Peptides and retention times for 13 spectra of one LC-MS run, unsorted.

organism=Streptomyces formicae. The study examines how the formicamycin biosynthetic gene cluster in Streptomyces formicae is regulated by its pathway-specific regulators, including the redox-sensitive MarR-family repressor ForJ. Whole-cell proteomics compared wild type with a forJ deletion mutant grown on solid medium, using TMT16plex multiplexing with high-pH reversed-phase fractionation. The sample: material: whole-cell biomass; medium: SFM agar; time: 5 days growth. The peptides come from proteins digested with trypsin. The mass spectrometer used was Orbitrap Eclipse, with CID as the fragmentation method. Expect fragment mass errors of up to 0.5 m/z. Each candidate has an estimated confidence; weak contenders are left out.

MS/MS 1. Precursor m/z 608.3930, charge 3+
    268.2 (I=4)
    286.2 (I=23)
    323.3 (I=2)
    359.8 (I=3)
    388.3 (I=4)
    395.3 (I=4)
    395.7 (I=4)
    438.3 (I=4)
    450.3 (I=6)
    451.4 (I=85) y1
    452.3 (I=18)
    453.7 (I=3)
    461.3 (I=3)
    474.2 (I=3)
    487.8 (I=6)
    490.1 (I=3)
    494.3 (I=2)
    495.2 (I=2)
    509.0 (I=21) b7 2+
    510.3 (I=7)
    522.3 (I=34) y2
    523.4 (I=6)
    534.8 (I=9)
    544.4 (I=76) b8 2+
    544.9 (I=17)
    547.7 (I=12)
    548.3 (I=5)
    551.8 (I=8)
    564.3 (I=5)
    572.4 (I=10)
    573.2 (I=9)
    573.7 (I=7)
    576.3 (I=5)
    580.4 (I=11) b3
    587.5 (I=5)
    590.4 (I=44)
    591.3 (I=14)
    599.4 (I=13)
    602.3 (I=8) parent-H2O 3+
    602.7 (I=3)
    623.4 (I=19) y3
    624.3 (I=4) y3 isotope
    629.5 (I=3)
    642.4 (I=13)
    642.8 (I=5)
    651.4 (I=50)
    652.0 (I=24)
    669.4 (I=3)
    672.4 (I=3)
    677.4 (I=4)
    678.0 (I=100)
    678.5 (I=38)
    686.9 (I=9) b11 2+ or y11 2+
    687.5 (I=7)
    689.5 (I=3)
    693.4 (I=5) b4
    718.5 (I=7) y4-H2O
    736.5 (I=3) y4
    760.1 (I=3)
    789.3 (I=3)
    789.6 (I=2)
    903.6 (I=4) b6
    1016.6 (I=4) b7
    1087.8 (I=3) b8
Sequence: (+304.21)-FAGLPIIALTAK(+304.21) (0.99)
RT (min): 104.0

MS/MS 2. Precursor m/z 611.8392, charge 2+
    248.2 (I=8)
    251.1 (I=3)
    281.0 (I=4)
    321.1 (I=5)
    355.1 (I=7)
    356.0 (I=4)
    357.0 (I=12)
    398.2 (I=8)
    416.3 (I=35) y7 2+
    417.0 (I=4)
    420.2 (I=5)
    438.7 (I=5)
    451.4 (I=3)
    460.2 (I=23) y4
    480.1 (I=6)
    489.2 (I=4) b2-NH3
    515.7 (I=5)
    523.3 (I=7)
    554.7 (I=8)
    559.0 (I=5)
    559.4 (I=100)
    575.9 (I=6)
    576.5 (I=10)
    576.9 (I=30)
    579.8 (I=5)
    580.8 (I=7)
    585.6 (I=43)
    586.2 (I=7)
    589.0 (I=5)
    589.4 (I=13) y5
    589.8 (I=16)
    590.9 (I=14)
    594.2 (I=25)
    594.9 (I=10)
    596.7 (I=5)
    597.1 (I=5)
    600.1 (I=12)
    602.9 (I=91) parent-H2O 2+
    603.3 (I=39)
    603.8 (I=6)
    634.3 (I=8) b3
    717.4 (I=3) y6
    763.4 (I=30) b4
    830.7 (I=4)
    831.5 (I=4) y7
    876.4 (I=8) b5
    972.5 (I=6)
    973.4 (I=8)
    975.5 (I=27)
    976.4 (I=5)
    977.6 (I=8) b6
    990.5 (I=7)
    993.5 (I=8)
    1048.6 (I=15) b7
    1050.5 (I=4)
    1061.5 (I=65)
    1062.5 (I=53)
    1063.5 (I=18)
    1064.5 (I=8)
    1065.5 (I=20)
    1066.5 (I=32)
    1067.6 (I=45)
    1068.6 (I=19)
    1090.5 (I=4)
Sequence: (+304.21)-SNQELTAR (0.99)
RT (min): 35.1

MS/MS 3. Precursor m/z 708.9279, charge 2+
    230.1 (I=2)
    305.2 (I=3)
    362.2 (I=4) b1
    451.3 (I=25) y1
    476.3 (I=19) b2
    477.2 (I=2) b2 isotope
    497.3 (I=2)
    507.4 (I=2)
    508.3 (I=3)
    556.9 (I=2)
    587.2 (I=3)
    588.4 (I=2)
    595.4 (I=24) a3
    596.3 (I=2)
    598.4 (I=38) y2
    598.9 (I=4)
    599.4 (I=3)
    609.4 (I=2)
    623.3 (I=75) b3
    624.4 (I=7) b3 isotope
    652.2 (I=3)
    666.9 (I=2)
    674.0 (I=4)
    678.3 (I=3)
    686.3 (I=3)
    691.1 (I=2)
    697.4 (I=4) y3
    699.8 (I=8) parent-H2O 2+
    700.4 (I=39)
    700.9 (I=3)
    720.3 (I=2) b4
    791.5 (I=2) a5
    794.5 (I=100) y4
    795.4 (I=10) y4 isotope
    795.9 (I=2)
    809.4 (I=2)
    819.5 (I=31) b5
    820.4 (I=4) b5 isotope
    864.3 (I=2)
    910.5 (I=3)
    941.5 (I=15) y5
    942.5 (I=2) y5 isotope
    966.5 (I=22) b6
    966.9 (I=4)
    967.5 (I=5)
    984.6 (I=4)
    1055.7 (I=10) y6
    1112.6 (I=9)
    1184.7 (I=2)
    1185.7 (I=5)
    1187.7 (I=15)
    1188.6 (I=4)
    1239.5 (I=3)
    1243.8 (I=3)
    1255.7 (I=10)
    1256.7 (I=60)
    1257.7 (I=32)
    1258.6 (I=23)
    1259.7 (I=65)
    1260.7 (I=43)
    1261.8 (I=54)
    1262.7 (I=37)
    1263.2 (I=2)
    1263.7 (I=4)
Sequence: (+304.21)-GNFPVFK(+304.21) (0.99)
RT (min): 74.3

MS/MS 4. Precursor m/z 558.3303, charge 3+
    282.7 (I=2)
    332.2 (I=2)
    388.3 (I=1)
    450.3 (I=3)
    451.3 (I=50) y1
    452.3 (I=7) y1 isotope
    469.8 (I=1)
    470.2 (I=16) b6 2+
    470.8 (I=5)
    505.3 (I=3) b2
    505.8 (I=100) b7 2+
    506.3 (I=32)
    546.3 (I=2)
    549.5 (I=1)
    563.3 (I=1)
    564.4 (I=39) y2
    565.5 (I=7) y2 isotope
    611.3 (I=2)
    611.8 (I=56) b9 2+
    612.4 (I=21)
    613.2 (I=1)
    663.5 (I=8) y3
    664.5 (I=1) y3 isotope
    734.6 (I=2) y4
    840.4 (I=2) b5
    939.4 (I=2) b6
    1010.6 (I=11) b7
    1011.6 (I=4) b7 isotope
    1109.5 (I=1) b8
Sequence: (+304.21)-AEGYDVAVIK(+304.21) (0.99)
RT (min): 70.6

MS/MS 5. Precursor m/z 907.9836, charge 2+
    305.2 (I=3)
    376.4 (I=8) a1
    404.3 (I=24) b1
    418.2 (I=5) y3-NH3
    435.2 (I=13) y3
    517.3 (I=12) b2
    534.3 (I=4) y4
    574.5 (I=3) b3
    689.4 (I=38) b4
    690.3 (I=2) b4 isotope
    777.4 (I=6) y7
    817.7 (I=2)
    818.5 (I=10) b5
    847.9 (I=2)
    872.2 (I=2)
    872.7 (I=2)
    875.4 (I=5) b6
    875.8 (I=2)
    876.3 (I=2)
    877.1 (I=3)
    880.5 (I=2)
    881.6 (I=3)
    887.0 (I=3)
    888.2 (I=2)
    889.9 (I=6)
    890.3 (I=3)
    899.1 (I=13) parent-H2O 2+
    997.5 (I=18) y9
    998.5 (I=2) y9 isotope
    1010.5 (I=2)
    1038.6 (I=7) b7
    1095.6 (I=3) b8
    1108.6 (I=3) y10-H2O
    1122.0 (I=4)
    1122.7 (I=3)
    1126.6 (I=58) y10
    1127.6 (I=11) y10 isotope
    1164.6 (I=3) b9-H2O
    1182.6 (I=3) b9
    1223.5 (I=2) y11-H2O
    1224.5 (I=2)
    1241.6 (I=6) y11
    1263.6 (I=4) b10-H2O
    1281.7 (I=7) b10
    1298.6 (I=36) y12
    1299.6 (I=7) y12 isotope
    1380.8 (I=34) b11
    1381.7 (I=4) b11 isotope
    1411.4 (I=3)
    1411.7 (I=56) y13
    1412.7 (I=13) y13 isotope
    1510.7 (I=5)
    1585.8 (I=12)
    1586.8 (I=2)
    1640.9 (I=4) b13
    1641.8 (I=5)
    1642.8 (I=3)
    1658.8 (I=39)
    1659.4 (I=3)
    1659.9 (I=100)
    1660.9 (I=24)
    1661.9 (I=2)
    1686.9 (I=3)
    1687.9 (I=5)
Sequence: (+304.21)-VIGDEGYGSVVPYR (0.99)
RT (min): 72.4

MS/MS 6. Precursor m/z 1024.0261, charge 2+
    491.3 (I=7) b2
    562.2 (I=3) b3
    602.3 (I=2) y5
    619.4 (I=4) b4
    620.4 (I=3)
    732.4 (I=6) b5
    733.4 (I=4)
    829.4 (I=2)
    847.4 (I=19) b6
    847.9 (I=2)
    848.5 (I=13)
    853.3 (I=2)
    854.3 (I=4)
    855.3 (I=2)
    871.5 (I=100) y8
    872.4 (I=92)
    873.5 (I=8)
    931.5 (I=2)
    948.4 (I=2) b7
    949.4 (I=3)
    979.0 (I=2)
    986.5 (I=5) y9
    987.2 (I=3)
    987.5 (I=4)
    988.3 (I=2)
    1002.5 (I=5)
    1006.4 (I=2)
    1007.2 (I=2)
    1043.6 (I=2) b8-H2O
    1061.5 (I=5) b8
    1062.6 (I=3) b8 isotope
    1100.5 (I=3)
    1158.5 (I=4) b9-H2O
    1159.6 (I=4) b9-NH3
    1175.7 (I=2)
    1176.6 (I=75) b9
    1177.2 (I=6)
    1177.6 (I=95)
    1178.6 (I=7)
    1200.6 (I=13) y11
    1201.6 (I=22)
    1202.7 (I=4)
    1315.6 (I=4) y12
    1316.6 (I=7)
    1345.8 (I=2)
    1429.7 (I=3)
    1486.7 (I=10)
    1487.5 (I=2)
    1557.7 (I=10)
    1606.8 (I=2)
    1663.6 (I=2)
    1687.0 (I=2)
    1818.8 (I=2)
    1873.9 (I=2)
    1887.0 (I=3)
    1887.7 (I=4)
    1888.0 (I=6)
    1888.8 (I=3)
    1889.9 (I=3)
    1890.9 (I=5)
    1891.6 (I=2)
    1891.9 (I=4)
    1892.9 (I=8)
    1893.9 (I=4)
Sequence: (+304.21)-GEAGIDTIDPATC(+57.02)GPLR (0.99)
RT (min): 67.4

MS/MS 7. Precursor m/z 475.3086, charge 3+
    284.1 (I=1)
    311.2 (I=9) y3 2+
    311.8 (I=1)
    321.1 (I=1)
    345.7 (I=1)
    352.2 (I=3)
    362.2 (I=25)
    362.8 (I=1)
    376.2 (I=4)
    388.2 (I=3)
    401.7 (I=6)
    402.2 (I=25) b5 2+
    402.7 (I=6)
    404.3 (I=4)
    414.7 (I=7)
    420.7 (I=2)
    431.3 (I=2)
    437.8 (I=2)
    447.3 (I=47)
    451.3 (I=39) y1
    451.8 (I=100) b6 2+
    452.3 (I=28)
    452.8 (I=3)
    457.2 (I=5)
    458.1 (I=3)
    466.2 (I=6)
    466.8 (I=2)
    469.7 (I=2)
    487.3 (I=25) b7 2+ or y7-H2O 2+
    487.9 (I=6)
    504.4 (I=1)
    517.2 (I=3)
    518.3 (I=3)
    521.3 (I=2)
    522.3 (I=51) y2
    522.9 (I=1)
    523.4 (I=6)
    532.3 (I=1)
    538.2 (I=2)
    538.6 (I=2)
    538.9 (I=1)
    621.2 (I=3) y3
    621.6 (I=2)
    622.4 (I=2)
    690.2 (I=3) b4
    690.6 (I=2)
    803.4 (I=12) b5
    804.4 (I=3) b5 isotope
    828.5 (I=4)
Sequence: (+304.21)-QVTGLVAK(+304.21) (0.98)
RT (min): 63.3

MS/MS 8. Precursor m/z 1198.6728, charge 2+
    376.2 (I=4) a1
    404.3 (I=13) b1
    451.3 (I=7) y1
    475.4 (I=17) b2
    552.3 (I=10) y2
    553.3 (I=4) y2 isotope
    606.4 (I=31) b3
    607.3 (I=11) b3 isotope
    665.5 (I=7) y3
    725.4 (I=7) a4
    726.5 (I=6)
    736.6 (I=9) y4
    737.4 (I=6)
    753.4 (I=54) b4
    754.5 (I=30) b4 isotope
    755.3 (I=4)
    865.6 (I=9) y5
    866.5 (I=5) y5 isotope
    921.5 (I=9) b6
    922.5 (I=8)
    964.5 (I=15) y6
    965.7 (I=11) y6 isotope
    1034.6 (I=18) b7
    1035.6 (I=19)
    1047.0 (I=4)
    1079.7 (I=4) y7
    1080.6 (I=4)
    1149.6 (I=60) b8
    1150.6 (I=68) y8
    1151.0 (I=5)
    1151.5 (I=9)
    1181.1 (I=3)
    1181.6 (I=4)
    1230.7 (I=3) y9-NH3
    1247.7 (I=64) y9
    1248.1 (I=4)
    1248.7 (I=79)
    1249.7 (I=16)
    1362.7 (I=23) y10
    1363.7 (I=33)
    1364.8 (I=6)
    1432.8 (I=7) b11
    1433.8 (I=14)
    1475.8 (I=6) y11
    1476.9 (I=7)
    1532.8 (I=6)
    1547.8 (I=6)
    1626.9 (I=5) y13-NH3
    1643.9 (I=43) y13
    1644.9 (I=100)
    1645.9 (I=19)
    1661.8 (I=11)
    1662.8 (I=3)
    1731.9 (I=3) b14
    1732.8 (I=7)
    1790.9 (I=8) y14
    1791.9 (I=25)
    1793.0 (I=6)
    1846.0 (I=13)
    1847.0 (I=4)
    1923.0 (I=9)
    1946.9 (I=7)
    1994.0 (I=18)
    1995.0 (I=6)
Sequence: (+304.21)-VAMFPAIDPADVEALTK(+304.21) (0.99)
RT (min): 101.4

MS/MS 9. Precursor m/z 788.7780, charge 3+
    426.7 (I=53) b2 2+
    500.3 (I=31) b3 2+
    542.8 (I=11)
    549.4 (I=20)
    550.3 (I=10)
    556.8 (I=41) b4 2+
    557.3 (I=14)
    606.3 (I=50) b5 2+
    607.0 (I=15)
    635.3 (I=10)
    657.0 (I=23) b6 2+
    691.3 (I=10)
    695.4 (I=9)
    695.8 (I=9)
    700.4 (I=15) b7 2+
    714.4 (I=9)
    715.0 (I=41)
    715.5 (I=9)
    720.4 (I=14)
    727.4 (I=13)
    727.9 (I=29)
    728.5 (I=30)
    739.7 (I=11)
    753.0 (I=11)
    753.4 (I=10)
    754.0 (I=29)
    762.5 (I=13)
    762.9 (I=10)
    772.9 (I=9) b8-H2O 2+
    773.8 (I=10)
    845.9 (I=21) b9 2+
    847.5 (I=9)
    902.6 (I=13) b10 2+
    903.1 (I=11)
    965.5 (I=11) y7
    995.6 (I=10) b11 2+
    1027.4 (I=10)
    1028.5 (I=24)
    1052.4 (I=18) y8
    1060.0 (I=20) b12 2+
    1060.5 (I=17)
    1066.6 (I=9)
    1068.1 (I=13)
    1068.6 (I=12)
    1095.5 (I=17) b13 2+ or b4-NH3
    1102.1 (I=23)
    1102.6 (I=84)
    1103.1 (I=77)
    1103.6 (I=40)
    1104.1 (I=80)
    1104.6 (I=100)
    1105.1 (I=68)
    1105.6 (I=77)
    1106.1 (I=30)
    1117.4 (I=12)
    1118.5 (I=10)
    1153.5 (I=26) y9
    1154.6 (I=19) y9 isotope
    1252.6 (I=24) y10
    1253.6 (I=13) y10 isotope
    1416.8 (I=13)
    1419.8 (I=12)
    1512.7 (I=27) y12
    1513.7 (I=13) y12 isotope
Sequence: (+304.21)-K(+304.21)DFIVTSYQLWEAR (0.99)
RT (min): 88.2

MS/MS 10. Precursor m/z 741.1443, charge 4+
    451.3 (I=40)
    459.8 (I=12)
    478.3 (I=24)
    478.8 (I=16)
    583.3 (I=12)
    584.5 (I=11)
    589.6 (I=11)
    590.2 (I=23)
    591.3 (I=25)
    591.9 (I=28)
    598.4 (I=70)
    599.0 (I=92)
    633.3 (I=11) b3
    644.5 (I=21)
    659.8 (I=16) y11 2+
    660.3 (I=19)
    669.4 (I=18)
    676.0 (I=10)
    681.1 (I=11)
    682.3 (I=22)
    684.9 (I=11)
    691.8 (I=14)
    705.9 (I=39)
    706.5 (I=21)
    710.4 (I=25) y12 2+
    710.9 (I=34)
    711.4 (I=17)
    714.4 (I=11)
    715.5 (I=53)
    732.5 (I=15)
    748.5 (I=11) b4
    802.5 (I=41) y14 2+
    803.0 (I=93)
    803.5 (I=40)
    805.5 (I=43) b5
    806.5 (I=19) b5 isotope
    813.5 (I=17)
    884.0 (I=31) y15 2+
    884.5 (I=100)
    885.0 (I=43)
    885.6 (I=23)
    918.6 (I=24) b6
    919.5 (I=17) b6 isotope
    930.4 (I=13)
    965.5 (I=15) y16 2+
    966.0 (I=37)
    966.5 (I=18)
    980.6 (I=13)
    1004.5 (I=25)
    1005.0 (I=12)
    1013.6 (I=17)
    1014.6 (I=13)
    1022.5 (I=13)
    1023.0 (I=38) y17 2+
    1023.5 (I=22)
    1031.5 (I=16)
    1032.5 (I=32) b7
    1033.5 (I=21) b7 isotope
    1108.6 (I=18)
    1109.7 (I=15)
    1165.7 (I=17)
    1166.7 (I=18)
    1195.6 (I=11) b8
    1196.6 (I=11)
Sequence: (+304.21)-AWADGLNYYLATHPEVRPSVIER (0.99)
RT (min): 84.6

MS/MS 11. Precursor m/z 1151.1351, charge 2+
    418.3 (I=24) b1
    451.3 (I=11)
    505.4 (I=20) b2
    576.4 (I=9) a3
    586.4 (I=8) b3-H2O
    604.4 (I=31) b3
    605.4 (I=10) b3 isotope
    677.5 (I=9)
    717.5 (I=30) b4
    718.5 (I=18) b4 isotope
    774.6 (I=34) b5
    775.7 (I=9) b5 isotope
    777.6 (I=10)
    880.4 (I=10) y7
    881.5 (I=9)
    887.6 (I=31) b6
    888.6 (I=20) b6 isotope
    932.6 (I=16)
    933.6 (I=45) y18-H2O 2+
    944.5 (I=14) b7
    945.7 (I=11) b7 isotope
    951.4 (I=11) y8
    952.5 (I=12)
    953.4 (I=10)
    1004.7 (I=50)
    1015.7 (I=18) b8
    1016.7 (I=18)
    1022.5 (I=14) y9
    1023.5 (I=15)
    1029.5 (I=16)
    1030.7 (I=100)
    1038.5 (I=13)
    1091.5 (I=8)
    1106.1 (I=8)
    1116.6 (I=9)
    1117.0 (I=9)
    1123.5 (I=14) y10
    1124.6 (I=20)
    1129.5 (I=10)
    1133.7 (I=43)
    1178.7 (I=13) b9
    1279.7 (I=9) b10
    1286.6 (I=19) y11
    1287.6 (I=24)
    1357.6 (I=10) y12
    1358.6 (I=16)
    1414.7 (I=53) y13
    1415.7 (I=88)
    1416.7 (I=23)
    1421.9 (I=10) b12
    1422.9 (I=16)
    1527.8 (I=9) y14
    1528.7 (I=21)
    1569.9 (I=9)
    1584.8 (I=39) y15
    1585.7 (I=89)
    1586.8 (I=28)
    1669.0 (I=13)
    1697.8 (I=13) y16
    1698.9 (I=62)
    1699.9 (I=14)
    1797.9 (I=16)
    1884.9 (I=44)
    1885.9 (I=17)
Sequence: (+304.21)-LSVLGLGAYTAAFVC(+57.02)EAVR (0.99)
RT (min): 111.2

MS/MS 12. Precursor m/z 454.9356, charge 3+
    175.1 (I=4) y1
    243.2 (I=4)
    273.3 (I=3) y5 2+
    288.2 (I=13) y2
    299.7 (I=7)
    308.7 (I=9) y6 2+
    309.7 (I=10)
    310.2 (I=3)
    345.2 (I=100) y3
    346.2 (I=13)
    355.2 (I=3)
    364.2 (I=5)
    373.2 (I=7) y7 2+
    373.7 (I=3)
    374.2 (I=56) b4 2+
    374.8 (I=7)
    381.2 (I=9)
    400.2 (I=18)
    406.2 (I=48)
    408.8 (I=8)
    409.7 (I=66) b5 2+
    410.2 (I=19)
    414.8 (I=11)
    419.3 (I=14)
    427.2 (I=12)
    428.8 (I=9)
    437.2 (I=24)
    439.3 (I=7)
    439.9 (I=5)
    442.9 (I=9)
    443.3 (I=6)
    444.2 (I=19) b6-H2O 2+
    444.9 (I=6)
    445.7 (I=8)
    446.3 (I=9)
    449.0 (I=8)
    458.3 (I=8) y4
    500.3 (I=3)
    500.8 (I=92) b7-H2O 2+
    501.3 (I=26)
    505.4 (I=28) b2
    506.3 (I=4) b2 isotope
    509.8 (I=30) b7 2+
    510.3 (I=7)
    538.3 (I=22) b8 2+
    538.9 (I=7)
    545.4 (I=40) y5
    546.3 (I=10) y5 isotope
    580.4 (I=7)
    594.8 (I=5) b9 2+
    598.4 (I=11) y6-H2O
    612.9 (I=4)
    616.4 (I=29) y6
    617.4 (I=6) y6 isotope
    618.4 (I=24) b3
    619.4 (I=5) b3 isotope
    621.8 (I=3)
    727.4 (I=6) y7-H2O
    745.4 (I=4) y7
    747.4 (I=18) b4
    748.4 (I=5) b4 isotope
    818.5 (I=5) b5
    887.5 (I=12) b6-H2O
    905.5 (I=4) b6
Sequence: (+304.21)-AELEASIGLR (0.99)
RT (min): 71.9

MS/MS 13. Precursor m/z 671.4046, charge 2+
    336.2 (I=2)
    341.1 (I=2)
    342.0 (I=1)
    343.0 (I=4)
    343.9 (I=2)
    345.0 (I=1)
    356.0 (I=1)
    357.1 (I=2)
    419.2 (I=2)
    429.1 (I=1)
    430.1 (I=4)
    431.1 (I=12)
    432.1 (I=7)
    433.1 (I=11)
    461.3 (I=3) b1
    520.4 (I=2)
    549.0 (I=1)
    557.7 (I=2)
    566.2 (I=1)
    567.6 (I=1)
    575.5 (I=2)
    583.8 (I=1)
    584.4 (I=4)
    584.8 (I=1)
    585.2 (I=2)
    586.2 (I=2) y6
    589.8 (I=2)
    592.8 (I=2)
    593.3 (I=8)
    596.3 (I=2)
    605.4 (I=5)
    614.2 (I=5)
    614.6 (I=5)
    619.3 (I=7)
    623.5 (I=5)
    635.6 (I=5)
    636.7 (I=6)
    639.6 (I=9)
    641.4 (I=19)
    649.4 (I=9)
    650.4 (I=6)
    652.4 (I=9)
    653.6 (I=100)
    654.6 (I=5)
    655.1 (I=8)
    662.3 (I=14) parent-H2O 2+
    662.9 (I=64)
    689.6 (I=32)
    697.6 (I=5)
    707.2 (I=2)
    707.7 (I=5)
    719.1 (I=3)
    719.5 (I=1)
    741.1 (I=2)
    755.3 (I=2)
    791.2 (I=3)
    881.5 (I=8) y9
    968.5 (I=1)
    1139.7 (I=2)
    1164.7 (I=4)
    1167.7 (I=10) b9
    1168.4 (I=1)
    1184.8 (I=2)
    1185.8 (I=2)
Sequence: (+304.21)-RGHTVLAGAR (0.99)
RT (min): 32.5